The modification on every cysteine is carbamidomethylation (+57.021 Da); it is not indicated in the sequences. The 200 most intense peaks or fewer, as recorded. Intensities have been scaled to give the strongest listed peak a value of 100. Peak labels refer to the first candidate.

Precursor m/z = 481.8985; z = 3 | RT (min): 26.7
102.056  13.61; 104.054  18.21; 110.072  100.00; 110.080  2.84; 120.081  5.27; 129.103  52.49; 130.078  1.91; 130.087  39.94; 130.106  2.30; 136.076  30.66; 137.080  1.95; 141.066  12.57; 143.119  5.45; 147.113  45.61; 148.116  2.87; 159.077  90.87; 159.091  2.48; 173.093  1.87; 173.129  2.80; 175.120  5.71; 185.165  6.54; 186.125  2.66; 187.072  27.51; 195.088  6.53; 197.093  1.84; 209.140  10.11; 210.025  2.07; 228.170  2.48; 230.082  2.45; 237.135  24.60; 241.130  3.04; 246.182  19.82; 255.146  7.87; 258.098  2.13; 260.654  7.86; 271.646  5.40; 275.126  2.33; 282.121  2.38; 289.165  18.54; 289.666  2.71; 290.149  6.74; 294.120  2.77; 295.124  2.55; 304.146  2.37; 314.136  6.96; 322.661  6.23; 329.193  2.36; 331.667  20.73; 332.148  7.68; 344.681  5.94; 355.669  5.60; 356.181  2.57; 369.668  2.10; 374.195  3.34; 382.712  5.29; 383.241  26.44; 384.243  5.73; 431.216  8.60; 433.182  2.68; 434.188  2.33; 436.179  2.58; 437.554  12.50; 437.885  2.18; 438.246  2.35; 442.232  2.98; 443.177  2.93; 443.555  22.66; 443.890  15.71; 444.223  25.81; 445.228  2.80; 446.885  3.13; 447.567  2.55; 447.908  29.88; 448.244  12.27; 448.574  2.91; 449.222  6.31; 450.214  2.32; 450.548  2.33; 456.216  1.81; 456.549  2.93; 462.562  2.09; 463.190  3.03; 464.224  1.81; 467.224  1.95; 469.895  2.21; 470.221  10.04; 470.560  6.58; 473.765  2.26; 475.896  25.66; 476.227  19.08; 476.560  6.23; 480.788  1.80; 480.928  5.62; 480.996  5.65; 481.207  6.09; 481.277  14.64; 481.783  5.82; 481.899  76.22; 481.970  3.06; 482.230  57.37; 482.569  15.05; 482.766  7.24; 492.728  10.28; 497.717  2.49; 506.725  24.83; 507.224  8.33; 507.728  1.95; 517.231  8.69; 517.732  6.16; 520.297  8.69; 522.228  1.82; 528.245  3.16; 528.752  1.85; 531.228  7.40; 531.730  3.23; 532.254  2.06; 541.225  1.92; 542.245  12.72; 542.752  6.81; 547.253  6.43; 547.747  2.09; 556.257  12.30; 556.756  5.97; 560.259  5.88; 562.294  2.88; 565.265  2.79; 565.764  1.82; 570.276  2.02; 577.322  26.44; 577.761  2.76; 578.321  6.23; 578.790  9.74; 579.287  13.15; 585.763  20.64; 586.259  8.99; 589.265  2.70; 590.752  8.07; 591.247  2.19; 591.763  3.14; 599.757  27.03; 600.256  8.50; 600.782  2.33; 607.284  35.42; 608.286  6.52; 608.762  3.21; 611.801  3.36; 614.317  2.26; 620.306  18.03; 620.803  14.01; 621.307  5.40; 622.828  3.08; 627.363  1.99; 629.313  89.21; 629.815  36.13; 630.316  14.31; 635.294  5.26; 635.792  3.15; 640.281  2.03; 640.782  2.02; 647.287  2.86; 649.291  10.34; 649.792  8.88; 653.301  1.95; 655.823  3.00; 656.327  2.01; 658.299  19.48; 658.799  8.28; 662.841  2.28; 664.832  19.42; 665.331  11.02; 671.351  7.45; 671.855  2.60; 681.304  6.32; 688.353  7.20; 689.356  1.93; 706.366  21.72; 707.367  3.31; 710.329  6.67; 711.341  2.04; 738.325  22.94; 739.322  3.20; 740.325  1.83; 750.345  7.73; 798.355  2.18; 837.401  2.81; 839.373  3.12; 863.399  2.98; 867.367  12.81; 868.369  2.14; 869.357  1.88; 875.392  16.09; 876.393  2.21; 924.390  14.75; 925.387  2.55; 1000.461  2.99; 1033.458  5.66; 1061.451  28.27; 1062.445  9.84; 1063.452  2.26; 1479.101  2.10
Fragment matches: 147.113: y1 +K, 246.182: y2 +V, 383.241: y3 +H, 520.297: y4 +H, 260.654: y4^2+, 577.322: y5 +G, 289.165: y5^2+, 706.366: y6 +E, 837.401: y7 +M, 1000.461: y8 +Y, 578.790: y9^2+ +R, 629.313: y10^2+ +T, 664.832: y11^2+ +A, 443.555: y11^3+, 187.072: b2 +DA, 444.223: b4 +TR, 607.284: b5 +Y, 304.146: b5^2+, 738.325: b6 +M, 369.668: b6^2+, 867.367: b7 +E, 924.390: b8 +G, 1061.451: b9 +H, 531.228: b9^2+, 599.757: b10^2+ +H, 649.291: b11^2+ +V, 129.103: y1-H2O, 130.087: y1-NH3, 228.170: y2-H2O, 688.353: y6-H2O, 344.681: y6-H2O^2+, 570.276: y9-NH3^2+, 620.306: y10-H2O^2+, 655.823: y11-H2O^2+, 522.228: b9-H2O^2+, 590.752: b10-H2O^2+, 640.281: b11-H2O^2+, 159.077: a2, 579.287: a5, 710.329: a6, 839.373: a7, 1033.458: a9, 475.896: precursor-H2O^3+, 481.899: precursor^3+, 173.093: internal AT, 195.088: internal GH, 209.140: internal HV-CO, 237.135: internal HV, 275.126: internal HH, 329.193: internal ATR, 332.148: internal GHH, 374.195: internal HHV, 431.216: internal GHHV, 102.056: E immonium, 104.054: M immonium, 110.072: H immonium, 136.076: Y immonium, 130.106: y1-H2O isotope, 137.080: Y immonium isotope, 148.116: y1 isotope, 289.666: y5^2+ isotope, 384.243: y3 isotope, 443.890: y11^3+ isotope, 445.228: b4 isotope, 476.227: precursor-H2O^3+ isotope, 476.560: precursor-H2O^3+ 2nd isotope, 482.230: precursor^3+ isotope, 482.569: precursor^3+ 2nd isotope, 531.730: b9^2+ isotope, 578.321: y5 isotope, 600.256: b10^2+ isotope, 608.286: b5 isotope, 620.803: y10-H2O^2+ isotope, 621.307: y10-H2O^2+ 2nd isotope, 629.815: y10^2+ isotope, 630.316: y10^2+ 2nd isotope, 640.782: b11-H2O^2+ isotope, 649.792: b11^2+ isotope, 656.327: y11-H2O^2+ isotope, 665.331: y11^2+ isotope, 689.356: y6-H2O isotope, 707.367: y6 isotope, 739.322: b6 isotope, 740.325: b6 2nd isotope, 868.369: b7 isotope, 925.387: b8 isotope, 1062.445: b9 isotope, 1063.452: b9 2nd isotope
Top hit: DATRYMEGHHVK, probability 99%
Monoisotopic mass: 1442.6725 Da | Mass error: +0.8 ppm | Intensity explained: 70% | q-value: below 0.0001 | Taxon: Mus musculus

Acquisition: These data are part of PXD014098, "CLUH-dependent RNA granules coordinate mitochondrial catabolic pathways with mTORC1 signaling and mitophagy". Sample source (organism): Mus musculus. The study asks how the mRNA-binding protein CLUH organises mitochondrial metabolism in liver cells in response to nutrients. Label-free proteomics compared primary hepatocytes from liver-specific Cluh knockout mice and wild-type littermates, under basal glucose-rich medium and after 2 h of HBSS starvation. The sample: material: primary hepatocytes; genotype: liver-specific Cluh knockout. The digest was prepared with trypsin. Fragment spectra were generated by HCD and measured on Q Exactive.